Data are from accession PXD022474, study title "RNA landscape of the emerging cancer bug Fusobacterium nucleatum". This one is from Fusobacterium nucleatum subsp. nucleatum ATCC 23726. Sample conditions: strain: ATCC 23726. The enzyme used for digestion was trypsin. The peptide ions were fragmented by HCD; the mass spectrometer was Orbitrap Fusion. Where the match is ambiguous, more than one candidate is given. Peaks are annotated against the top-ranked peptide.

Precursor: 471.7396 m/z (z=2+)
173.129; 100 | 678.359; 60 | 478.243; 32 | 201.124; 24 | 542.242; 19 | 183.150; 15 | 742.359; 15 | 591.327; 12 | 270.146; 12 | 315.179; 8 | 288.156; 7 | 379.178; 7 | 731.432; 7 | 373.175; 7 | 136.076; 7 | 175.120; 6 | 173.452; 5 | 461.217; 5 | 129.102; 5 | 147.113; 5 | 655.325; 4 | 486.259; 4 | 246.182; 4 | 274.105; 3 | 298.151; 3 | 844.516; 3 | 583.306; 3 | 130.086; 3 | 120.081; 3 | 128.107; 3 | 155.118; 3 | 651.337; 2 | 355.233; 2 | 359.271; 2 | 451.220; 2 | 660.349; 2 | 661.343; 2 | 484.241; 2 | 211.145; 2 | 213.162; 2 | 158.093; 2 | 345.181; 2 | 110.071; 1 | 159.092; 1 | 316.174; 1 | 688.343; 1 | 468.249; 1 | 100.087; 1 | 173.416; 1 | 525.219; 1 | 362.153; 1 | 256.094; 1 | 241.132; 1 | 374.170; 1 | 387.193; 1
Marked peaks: a2 = 173.13; y6-CH4SO = 678.36; y4-CH4SO = 478.24; b2 = 201.12; y4 = 542.24; y6 = 742.36; y5-CH4SO = 591.33; b3-H2O = 270.15; y3-CH4SO = 315.18; b3 = 288.16; y3 = 379.18; Y immonium = 136.08; y1 = 175.12; y5 = 655.33; y1-NH3 = 158.09; y4-NH3 = 525.22; y3-NH3 = 362.15
Candidate sequences:
- SLSIYGM[Oxidation]R [0.99]
Mods: oxidation on M7
Elemental formula: C40H67N11O13S
Mass error: +0.6 ppm
Matched intensity: 74%
Bonds covered: 5 of 7
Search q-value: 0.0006
Source protein: Aminotransferase (HMPREF0397_0747, D5RC12)
Precursor neutral mass: 941.465 Da